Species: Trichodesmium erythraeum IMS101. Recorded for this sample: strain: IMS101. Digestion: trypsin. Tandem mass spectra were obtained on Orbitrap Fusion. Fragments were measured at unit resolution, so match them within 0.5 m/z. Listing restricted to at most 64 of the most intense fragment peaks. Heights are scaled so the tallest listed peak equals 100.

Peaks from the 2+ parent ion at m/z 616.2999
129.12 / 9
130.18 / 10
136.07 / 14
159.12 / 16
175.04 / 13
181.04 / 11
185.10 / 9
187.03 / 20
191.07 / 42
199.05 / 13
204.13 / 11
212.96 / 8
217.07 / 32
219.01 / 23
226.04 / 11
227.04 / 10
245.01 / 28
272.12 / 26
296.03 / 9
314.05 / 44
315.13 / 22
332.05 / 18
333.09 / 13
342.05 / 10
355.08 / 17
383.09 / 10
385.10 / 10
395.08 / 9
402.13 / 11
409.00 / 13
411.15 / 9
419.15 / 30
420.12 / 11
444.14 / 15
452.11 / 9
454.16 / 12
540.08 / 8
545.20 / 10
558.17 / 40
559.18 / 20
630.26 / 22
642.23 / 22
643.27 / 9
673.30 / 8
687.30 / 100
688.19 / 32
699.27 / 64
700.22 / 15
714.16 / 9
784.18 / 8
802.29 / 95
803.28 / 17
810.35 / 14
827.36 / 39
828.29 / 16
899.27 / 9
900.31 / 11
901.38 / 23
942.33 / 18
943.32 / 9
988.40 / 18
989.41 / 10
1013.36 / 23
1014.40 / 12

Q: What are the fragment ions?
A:
175.04 y1
272.12 y2
385.10 y3
545.20 y4
642.23 y5
699.27 y6
827.36 y7
1013.36 y9
219.01 b2
687.30 b7
810.35 y7-NH3
191.07 a2
942.33 y8 or b9-H2O
643.27 y5 M+1
688.19 b7 M+1
700.22 y6 M+1
828.29 y7 M+1
1014.40 y9 M+1

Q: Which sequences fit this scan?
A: AFADQGPC(+57.02)LPR
Certainty: 99%
Not ruled out: none found

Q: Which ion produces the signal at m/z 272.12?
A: The annotation at m/z 272.12 is y2, which stands for the last 2 residues (PR), charge 1+.

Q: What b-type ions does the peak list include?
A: b2 and b7.